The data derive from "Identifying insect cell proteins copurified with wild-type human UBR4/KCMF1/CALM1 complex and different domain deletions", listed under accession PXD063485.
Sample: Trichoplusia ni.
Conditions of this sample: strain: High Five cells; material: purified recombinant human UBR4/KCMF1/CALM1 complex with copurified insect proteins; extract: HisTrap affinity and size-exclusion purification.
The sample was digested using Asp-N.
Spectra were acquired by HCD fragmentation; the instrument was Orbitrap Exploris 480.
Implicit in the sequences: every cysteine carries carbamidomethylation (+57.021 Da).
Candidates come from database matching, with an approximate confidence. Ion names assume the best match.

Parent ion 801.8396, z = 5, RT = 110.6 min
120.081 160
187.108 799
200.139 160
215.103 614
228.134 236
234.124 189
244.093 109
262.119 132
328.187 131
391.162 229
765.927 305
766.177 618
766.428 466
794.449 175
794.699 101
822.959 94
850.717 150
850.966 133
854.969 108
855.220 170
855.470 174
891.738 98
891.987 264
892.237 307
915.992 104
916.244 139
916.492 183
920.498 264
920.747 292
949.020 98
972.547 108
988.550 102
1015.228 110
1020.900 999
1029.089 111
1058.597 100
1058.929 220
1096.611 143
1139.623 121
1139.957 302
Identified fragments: y27+++ 1020.900, a2 187.108, b2 215.103, y30+++ iso1 1139.957, internal NFE 391.162, imm F 120.081, y29+++ 1096.611, b3 328.187, y30+++ 1139.623, y18++ 1029.089, y17++ 972.547, y26+++ 988.550
Candidate sequences:
* DVINFENLPNSTGKYKQISALLRKVKSEVDRIQDS (0.90)
Formula: C175H290N50O57 | Calculated monoisotopic mass: 4004.1331 Da | Mass error: +7.1 ppm | Cleavages seen: 8 of 34 | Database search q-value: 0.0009 | Source protein: Zinc finger CCHC domain-containing protein 8 homolog (LOC113491755, A0A7E5V8V2) | Residues: 691-725 | Precursor neutral mass: 4004.162 Da | Residues whose order the peaks leave open: D1-V2, N4-F5, N7-L8, N10-Q17, S19-S35